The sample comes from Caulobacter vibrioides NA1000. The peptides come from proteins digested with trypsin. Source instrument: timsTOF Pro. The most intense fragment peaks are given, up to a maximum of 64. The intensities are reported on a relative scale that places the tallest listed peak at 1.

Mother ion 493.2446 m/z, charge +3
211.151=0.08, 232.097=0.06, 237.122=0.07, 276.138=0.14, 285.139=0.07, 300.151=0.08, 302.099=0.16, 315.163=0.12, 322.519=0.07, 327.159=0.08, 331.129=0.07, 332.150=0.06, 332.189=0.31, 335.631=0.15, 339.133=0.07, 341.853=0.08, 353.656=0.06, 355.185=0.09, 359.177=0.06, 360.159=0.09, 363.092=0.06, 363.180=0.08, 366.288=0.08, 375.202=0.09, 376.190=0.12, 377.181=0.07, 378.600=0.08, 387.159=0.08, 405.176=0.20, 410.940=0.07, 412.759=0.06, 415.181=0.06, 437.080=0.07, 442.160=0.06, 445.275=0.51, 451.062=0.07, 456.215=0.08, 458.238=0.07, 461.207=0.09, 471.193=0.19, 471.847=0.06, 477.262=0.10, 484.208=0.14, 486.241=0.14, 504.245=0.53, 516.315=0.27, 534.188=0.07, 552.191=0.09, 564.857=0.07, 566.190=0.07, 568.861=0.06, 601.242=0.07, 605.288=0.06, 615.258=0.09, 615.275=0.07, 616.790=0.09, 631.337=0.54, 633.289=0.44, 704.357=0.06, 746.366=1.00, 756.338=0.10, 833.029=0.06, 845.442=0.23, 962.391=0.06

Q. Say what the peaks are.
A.
302.10: int. DDA
315.16: y3-NH3+
332.19: y3+
375.20: int. VFQ
376.19: b3+
405.18: int. FQE
415.18: int. DDAL
445.28: y4+
486.24: b4-H2O+
504.25: b4+
516.32: y5+
605.29: a5+
615.28: b5-H2O+
616.79: y11-NH3++
631.34: y6+
633.29: b5+
746.37: y7+
845.44: y8+
962.39: b8+

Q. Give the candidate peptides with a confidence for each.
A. EVFQEVDDALGQK
Confidence in the match: 99%

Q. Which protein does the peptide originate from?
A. Malonyl CoA-acyl carrier protein transacylase (CCNA_01746, A0A0H3C853), residues 30 to 42.

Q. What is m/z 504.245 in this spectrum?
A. m/z 504.245, ion b4+, the first 4 residues (EVFQ), charge 1+.

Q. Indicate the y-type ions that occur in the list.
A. y3, y4, y5, y6, y7 and y8.